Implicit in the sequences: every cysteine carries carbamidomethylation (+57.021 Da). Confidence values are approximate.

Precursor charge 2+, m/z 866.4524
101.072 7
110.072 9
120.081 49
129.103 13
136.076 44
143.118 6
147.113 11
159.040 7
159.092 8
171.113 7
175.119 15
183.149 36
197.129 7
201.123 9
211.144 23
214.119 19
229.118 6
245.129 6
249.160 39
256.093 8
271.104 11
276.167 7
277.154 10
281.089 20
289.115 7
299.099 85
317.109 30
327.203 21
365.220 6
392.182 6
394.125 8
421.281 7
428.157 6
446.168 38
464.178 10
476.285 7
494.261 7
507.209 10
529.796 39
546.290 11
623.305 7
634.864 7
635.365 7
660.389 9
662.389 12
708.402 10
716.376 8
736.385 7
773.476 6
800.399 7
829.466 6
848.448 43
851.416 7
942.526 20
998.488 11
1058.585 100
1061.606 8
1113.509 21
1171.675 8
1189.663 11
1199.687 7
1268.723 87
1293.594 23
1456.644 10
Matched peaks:
y1	175.119
y2	276.167
y4	476.285
y6	662.389
y8	848.448
y10	1058.585
y10++	529.796
y11	1171.675
y12	1268.723
y12++	634.864
y13++	708.402
b1	159.040
b3	317.109
b4	464.178
b3-H2O	299.099
b4-H2O	446.168
a3	289.115
internal IG-CO	143.118
internal IG	171.113
internal PL-CO	183.149
internal VT	201.123
internal PL	211.144
internal FP	245.129
internal PLPI	421.281
imm(F)	120.081
y12++ isotope	635.365
Best candidate: (+43.01)-DGTFPLPIGESVTVTR
Posterior probability: 0.99
PTMs: carbamylation on the N-terminus
Molecular formula: C76H122N20O26
Error: +3.7 ppm
Matched intensity: 59%
Cleavages seen: 10 of 15
Protein: Intercellular adhesion molecule 1 (ICAM1, P05362)
Protein positions: 434-449
Organism: Homo sapiens
Precursor neutral mass: 1730.890 Da
Order not shown by the fragments: G2-T3, P7-I8, G9-E10, S11-V12, T13-V14

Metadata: Sampled organism(s): Homo sapiens. Conditions of this sample: material: cell line; strain: KURAMOCHI. Peptides were generated by digestion with trypsin. Fragmentation type: HCD.